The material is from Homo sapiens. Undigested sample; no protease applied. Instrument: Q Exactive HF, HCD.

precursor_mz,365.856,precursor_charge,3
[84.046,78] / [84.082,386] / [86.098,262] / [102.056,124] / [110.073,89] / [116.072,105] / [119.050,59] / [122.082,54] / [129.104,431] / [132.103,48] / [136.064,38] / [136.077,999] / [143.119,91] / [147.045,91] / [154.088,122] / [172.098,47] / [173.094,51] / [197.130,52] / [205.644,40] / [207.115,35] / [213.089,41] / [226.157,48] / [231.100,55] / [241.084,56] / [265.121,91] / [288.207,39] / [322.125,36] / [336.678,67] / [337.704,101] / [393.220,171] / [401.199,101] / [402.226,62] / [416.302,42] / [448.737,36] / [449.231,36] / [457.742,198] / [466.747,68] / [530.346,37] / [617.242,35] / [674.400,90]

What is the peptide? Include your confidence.
YEEGSNKRL
Conf.: firm, 99%

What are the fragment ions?
- y1, 132.103
- y2, 288.207
- y3, 416.302
- y4, 530.346
- y6, 674.400
- y6++, 337.704
- y7++, 402.226
- y8++, 466.747
- y7-H2O++, 393.220
- y8-H2O++, 457.742
- a2, 265.121
- E-H2O immonium, 84.046
- K-NH3 immonium, 84.082
- L/I immonium, 86.098
- E immonium, 102.056
- Y immonium, 136.077